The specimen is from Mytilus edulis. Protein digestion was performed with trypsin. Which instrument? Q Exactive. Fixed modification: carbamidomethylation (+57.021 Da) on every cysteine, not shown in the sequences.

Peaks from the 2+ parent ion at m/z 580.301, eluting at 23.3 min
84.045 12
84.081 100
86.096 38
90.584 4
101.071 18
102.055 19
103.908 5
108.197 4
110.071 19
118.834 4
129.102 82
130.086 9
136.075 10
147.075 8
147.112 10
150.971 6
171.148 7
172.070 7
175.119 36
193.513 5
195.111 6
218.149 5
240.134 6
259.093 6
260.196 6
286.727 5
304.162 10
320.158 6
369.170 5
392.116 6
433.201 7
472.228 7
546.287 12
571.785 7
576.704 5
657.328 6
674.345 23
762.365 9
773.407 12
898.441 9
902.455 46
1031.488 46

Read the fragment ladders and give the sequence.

The precursor has m/z 580.301 and charge 2+, which gives a neutral mass of 1158.587 Da.

From the C-terminus, the y series, with water plus one proton (19.018) as its origin:
y1 175.119: +156.101 = R
y2 304.162: +129.043 = E
y3 433.201: +129.039 = E
y4 546.287: +113.086 = L/I
y5 674.345: +128.058 = Q
y6 773.407: +99.062 = V
y7 902.455: +129.048 = E
y8 1031.488: +129.033 = E
From the end of the y ladder to the whole peptide (MH+): 128.11 = K

The match is the peptide KEEVQIEER. Its calculated mass is 1158.588 Da. The masses do not tell L from I, so that choice is not read from the ladders.

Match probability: 99%
Ion assignments: y1 +R = 175.119 | y2 +E = 304.162 | y3 +E = 433.201 | y4 +I = 546.287 | y5 +Q = 674.345 | y6 +V = 773.407 | y7 +E = 902.455 | y8 +E = 1031.488 | y5-NH3 = 657.328 | b2-H2O = 240.134 | b3-H2O = 369.170 | prec-NH3++ = 571.785 | Imm-E-H2O = 84.045 | Imm-K-NH3 = 84.081 | Imm-L/I = 86.096 | Imm-Q = 101.071 | Imm-E = 102.055